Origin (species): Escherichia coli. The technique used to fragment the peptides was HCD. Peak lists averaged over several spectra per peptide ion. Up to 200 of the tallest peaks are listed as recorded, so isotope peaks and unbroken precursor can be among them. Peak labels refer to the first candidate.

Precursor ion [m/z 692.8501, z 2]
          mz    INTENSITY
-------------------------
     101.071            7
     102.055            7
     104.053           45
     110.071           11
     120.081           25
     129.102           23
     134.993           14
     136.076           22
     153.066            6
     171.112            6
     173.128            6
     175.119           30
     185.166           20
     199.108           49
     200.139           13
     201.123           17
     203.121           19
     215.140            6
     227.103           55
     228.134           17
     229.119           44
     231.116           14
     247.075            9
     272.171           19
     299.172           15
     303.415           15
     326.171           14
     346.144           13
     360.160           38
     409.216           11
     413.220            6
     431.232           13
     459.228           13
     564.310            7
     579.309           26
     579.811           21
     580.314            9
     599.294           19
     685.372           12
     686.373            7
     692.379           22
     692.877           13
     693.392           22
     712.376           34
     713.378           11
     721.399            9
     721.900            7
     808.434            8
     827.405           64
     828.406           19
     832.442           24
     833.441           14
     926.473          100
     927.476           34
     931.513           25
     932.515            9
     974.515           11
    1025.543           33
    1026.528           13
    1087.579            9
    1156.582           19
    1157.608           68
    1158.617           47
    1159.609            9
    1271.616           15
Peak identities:
926.473: y7
827.405: y6
104.053: immonium M
229.119: b2
360.160: b3
927.476: y7 isotope
712.376: y5
1025.543: y8
175.119: y1
136.076: immonium Y
203.121: int. MV-28
828.406: y6 isotope
1156.582: y9
599.294: y4
201.123: a2
1271.616: y10
231.116: int. MV
346.144: int. DMV
431.232: a4
459.228: b4
409.216: y3
713.378: y5 isotope
247.075: int. DM
Candidate: IDMVVDLW[Trp->Kynurenin]YAR (prob. 99%)
Calculated mass: 1383.6857 Da
Explained intensity: 47%
From protein: Hexitol phosphatase B (hxpB, P77247)
Position in protein: 54-64
Residues whose order the peaks leave open: Y9-A10